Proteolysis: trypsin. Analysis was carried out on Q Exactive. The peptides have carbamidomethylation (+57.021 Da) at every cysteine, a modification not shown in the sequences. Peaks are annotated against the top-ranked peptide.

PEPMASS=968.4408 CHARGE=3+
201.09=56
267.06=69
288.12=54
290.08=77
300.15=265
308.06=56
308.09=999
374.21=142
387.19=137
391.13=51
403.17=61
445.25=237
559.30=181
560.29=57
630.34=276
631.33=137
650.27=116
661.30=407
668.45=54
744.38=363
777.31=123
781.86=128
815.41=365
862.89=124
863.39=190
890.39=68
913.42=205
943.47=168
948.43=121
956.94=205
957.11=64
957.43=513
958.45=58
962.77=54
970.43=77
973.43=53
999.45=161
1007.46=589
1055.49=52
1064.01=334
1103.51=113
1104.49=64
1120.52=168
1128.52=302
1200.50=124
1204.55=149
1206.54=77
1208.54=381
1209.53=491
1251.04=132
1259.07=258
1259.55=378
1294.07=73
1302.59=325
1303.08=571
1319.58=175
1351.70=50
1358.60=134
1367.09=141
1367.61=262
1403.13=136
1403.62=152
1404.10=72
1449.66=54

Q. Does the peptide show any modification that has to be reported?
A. None to report.

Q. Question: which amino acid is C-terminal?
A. The residue is arginine (R).

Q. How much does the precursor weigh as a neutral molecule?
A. Using (m/z − 1.00728) × 3, the mass is 2902.301 Da.

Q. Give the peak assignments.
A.
m/z 201.09: AE internal
m/z 288.12: AES internal
m/z 290.08: CE internal
m/z 300.15: b3
m/z 374.21: y3
m/z 387.19: b4
m/z 391.13: TCE internal
m/z 403.17: CEL internal
m/z 445.25: y4
m/z 559.30: y5
m/z 630.34: y6
m/z 744.38: y7
m/z 777.31: b7
m/z 815.41: y8
m/z 862.89: y15^2
m/z 863.39: y15^2 iso1
m/z 890.39: b8
m/z 913.42: y16^2
m/z 943.47: y9
m/z 948.43: y17-17^2
m/z 956.94: y17^2
m/z 962.77: precursor-17^3
m/z 973.43: b9-18
m/z 1007.46: y18^2
m/z 1055.49: y19-17^2
m/z 1064.01: y19^2
m/z 1103.51: y10
m/z 1128.52: y20^2
m/z 1204.55: y11
m/z 1208.54: y21^2
m/z 1259.07: y22^2
m/z 1294.07: y23-17^2
m/z 1302.59: y23^2
m/z 1303.08: y23^2 iso1
m/z 1319.58: y12
m/z 1358.60: y24-17^2
m/z 1367.09: y24^2

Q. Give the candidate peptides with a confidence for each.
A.
* VAESTCELTSTYNKDTCQANANAAQR [90%]

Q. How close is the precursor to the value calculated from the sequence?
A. The m/z should be 968.4347 in theory, so the error is +6.3 ppm.